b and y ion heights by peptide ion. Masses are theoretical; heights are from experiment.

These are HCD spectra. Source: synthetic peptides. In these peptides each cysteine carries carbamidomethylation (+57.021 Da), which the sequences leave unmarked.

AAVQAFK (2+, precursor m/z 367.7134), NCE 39
143.08	845	b2
147.11	974	y1
242.15	16	b3
294.18	999	y2
370.21	60	b4
592.35	135	y5
663.38	47	y6

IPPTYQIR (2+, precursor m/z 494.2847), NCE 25
175.12	5	y1
211.14	133	b2
288.20	1	y2
308.20	1	b3
389.22	88	y6^2
409.24	3	b4
416.26	1	y3
437.74	999	y7^2
579.32	11	y4
680.37	18	y5
777.43	550	y6
874.48	33	y7

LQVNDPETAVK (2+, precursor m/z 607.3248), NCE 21
147.11	66	y1
242.15	841	b2
246.18	30	y2
317.22	19	y3
341.22	195	b3
418.27	28	y4
437.22	4	y8^2
455.26	38	b4
486.75	26	y9^2
547.31	3	y5
550.78	141	y10^2
570.29	99	b5
644.36	236	y6
759.39	100	y7
796.38	9	b7
873.43	403	y8
897.43	9	b8
968.47	19	b9
972.50	999	y9
1067.54	42	b10
1100.56	9	y10

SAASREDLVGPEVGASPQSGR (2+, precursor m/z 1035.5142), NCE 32
159.08	44	b2
175.12	118	y1
230.11	30	b3
232.14	41	y2
319.17	45	y3
473.25	94	b5
544.28	166	y5
571.28	27	y12^2
602.29	108	b6
631.32	103	y6
702.35	29	y7
717.32	999	b7
759.37	158	y8
830.40	128	b8
858.44	302	y9
920.96	23	y18^2
929.47	250	b9
956.48	27	y19^2
986.49	151	b10
987.49	60	y10
1084.54	220	y11
1141.56	557	y12
1212.59	235	b12
1240.63	199	y13
1311.65	98	b13
1353.71	578	y14
1368.68	48	b14
1439.71	44	b15
1468.74	52	y15
1526.74	167	b16
1597.78	42	y16
1895.91	30	b20

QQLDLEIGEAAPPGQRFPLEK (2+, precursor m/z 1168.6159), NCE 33
147.11	20	y1
257.12	126	b2
276.16	30	y2
370.21	48	b3
485.24	44	b4
486.29	59	y4
584.83	32	y10^2
598.32	37	b5
727.36	85	b6
789.46	35	y6
805.44	31	y15^2
926.50	40	y17^2
974.54	25	y8
1026.51	26	b9
1040.56	118	y19^2
1071.59	102	y9
1095.56	25	b20^2
1097.55	23	b10
1168.65	999	y10
1239.68	170	y11
1310.72	155	y12
1439.76	49	y13
1496.79	313	y14
1609.87	136	y15
1703.87	25	b16
1738.91	72	y16
1852.00	44	y17
1967.02	24	y18

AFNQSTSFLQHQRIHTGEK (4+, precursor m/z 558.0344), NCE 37
147.11	999	y1
219.11	419	b2
276.16	132	y2
333.18	274	y3
434.22	492	y4
484.77	191	y8^2
553.30	499	y9^2
561.30	122	y14^3
571.28	458	y5
599.30	221	b15^3
617.33	271	y10^2
673.87	500	y11^2
747.40	554	y12^2
790.92	566	y13^2
840.47	193	y7
841.44	503	y14^2
884.96	449	y15^2
968.53	143	y8
1105.59	196	y9
1233.64	151	y10

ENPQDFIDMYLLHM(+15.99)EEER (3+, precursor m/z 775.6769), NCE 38
175.12	637	y1
244.09	435	b2
304.16	428	y2
341.15	999	b3
423.67	293	y6^2
433.20	209	y3
480.22	48	y7^2
562.25	273	y4
683.81	55	y10^2
709.28	340	y5
741.32	53	y11^2
846.34	512	y6
959.41	287	b8
959.43	287	y7
1072.51	207	y8
1235.57	65	y9
1366.61	56	y10

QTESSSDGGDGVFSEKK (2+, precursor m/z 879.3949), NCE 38
147.11	290	y1
230.11	382	b2
275.21	872	y2
359.16	130	b3
404.25	172	y3
491.28	856	y4
638.35	978	y5
656.80	43	y13^2
735.28	67	b7
737.42	55	y6
794.44	936	y7
909.47	137	y8
966.49	175	y9
1023.51	999	y10
1138.54	369	y11
1225.57	357	y12
1312.60	274	y13
1399.63	238	y14
1528.68	161	y15

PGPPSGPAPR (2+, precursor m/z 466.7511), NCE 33
155.08	207	b2
175.12	45	y1
252.13	31	b3
272.17	26	y2
341.19	187	y7^2
349.19	11	b4
389.71	999	y8^2
418.22	34	y9^2
440.26	41	y4
493.24	14	b6
497.28	62	y5
584.32	122	y6
681.37	442	y7
778.42	74	y8
835.44	227	y9